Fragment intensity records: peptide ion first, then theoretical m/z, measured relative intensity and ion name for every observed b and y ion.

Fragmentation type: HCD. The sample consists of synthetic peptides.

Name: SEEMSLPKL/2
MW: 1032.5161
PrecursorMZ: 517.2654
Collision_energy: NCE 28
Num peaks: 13
132.102 10 y1
217.082 83 b2
260.197 10 y2
346.124 39 b3
357.250 93 y3
470.334 13 y4
477.165 3 b4
557.366 36 y5
564.197 3 b5
677.281 2 b6
688.406 46 y6
817.449 100 y7
946.491 4 y8

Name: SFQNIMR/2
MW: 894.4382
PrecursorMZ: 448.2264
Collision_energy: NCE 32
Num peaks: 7
175.119 37 y1
235.108 17 b2
306.159 21 y2
419.243 15 y3
533.286 55 y4
661.345 100 y5
808.413 2 y6

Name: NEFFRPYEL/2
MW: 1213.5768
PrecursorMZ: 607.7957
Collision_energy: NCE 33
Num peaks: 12
132.102 13 y1
244.093 30 b2
391.161 15 b3
424.208 1 y3
521.261 10 y4
677.362 20 y5
694.331 11 b5
824.430 56 y6
954.447 6 b7
971.499 100 y7
1083.489 9 b8
1100.541 6 y8

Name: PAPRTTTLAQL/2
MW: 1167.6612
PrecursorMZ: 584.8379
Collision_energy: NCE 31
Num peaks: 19
132.102 8 y1
169.097 40 b2
260.160 26 y2
331.198 8 y3
363.201 12 b7^2+
419.743 34 b8^2+
422.251 3 b4
455.261 43 b9^2+
500.793 34 y9^2+
519.291 36 b10^2+
536.311 4 y10^2+
624.346 5 b6
725.394 20 b7
838.478 51 b8
903.526 5 y8
909.515 100 b9
1000.579 45 y9
1037.574 12 b10
1071.616 5 y10

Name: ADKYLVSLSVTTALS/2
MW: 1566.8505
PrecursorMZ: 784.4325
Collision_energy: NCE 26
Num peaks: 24
106.050 4 y1
219.134 49 y2
290.171 5 y3
315.166 9 b3
391.219 14 y4
478.230 13 b4
492.266 17 y5
538.803 4 b10^2+
589.327 14 b11^2+
591.314 42 b5
639.851 5 b12^2+
675.369 20 b13^2+
678.367 15 y7
690.382 100 b6
731.911 18 b14^2+
777.414 14 b7
791.451 8 y8
878.483 14 y9
890.498 37 b8
977.551 21 y10
1076.599 19 b10
1177.646 12 b11
1278.694 5 b12
1349.731 34 b13

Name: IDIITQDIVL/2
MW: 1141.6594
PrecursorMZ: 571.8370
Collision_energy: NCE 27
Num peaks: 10
132.102 64 y1
229.118 29 b2
231.170 59 y2
342.202 42 b3
455.286 23 b4
556.334 9 b5
684.393 18 b6
799.420 100 b7
912.504 34 b8
1011.572 7 b9

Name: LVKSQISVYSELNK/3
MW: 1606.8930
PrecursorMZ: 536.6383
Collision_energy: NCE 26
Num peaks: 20
147.113 3 y1
213.160 8 b2
261.156 11 y2
278.676 3 b5^2+
335.218 4 b6^2+
374.240 8 y3
377.193 18 y6^2+
378.734 14 b7^2+
428.269 4 b8^2+
503.282 9 y4
556.345 22 b5
590.314 51 y5
669.429 13 b6
698.378 26 y12^2+
747.912 10 y13^2+
753.378 100 y6
756.461 18 b7
852.446 31 y7
855.530 16 b8
939.478 31 y8